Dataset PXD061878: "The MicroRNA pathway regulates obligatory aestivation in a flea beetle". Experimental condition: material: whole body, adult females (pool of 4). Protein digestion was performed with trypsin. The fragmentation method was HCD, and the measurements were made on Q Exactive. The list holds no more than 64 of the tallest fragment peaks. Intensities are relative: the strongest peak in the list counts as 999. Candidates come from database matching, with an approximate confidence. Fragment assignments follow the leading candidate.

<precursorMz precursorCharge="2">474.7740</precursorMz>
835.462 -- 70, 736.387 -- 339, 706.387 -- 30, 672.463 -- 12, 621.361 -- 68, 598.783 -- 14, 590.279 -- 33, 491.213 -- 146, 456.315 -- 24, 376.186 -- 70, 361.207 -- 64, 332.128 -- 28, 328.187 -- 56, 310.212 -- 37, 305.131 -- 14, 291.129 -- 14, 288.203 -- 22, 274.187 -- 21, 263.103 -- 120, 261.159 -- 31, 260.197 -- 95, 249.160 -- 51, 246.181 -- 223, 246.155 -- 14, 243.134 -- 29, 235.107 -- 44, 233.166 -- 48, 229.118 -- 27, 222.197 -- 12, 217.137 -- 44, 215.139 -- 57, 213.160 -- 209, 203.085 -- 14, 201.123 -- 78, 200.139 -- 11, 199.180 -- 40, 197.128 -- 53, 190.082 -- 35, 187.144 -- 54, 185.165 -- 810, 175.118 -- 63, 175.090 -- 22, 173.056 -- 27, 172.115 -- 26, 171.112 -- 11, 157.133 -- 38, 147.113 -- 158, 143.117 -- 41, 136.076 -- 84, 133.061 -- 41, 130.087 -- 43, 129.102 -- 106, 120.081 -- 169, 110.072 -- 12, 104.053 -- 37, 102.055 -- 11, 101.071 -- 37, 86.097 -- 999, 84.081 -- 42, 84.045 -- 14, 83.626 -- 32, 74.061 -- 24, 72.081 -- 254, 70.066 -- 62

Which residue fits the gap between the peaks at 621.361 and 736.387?
The difference is 115.026, which corresponds to aspartate (D), residue mass 115.027.

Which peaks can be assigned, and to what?
147.113 y1 +K
246.181 y2 +V
361.207 y3 +D
621.361 y5 +FL
736.387 y6 +D
835.462 y7 +V
213.160 b2 +LV
328.187 b3 +D
129.102 y1-H2O
130.087 y1-NH3
185.165 a2
201.123 LD-CO internal
229.118 LD internal
233.166 FL-CO internal
235.107 DF-CO internal
261.159 FL internal
263.103 DF internal
376.186 DFL internal
491.213 DFLD internal
72.081 immonium V
84.081 immonium K-NH3
86.097 immonium L/I
120.081 immonium F

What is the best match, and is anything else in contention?
LVDFLDVK
Probability: 99%

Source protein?
Armadillo repeat-containing protein gudu (PSYICH_LOCUS2735, A0A9P0G826), residues 182 to 189.

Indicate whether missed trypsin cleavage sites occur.
None.

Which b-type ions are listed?
b2 and b3.